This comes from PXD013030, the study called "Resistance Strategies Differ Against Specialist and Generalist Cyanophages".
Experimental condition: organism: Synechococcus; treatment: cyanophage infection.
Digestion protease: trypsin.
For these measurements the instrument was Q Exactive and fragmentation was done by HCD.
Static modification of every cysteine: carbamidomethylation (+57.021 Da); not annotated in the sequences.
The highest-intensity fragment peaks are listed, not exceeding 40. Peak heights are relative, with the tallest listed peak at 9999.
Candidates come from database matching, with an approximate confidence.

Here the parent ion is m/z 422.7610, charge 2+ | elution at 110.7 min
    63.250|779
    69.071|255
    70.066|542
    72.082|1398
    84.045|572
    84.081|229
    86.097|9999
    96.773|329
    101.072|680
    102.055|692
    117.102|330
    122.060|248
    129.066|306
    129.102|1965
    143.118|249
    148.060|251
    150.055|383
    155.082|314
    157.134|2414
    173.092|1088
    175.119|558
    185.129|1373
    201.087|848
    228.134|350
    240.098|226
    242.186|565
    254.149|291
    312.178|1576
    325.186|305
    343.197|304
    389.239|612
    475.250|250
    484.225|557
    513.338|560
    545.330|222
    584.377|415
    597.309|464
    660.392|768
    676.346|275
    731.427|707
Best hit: IAGTLKLE
Posterior probability: 0.99
Molecular formula: C38H69N9O12
Theoretical neutral mass: 843.5066 Da
Intensity explained: 59%
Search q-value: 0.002
Order not fixed by the main ion series: G3-T4
Ions assigned: imm. E-H2O at 84.045 | imm. K-NH3 at 84.081 | imm. L/I at 86.097 | int AG-CO at 101.072 | imm. E at 102.055 | int AG at 129.066 | y1 at 148.060 | a2 at 157.134 | b2 at 185.129 | int LK at 242.186 | b4-H2O at 325.186 | b4 at 343.197 | y3 at 389.239 | b6 at 584.377 | y6 at 660.392 | y7 at 731.427